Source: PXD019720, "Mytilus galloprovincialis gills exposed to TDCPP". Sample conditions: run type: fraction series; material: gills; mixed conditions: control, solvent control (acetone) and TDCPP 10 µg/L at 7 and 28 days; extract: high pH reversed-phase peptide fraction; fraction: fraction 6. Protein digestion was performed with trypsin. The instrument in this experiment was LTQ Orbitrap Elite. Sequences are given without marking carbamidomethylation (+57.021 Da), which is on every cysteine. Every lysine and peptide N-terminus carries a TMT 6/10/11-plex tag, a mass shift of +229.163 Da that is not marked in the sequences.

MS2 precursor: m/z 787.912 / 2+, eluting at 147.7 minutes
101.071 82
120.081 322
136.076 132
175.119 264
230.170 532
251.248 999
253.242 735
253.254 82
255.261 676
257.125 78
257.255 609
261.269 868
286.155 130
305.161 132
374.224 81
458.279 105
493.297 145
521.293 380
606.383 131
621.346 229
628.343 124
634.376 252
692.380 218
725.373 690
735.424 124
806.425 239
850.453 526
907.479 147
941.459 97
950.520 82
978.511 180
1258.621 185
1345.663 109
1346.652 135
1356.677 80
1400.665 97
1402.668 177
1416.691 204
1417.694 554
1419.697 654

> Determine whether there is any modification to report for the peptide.
No modifications to list.

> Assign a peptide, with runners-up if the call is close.
SGFITDQQFFR 0.99

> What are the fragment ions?
101.071 imm Q
120.081 imm F
175.119 y1
230.170 tag ion
305.161 y2-NH3
374.224 b2
493.297 a3
521.293 b3
606.383 a4
634.376 b4
725.373 y5
735.424 b5
850.453 b6
950.520 a7
978.511 b7
1258.621 y10

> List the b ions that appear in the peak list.
b2, b3, b4, b5, b6 and b7.

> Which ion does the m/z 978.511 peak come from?
The ion observed at m/z 978.511 is b7. It represents the first 7 residues (SGFITDQ), charge 1+.

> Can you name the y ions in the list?
y1, y5 and y10.

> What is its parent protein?
Uncharacterized protein (MGAL_10B048345, A0A8B6EE40), residues 231 to 241.